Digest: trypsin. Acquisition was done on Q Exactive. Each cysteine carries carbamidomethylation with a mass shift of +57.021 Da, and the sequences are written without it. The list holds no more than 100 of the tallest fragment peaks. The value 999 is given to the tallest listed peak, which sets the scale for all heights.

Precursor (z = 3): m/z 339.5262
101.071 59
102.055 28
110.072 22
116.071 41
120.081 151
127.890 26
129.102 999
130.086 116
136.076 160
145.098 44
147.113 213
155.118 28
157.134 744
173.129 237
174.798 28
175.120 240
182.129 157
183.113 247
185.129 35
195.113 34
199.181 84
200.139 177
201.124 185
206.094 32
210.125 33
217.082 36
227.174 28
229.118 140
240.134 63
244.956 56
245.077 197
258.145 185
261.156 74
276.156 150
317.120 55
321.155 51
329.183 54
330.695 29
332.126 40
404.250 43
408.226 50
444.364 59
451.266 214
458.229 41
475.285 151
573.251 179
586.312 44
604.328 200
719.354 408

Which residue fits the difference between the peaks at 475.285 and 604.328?
The gap comes to 129.043. The residue that fits is glutamate (E), residue mass 129.043.

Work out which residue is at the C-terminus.
K (lysine).

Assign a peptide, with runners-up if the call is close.
1) AILDEAKEK 99%

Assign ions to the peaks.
{"immonium E": 102.055, "y1-H2O+": 129.102, "y1-NH3+": 130.086, "y1+": 147.113, "a2+": 157.134, "b2+": 185.129, "y2-H2O+": 258.145, "y2+": 276.156, "internal EAK": 329.183, "y3+": 404.250, "y4+": 475.285, "y5-H2O+": 586.312, "y5+": 604.328, "y6+": 719.354}

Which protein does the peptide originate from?
Flagellar assembly protein FliH (fliH, A0A0B7GVY6, Treponema phagedenis), residues 110 to 118.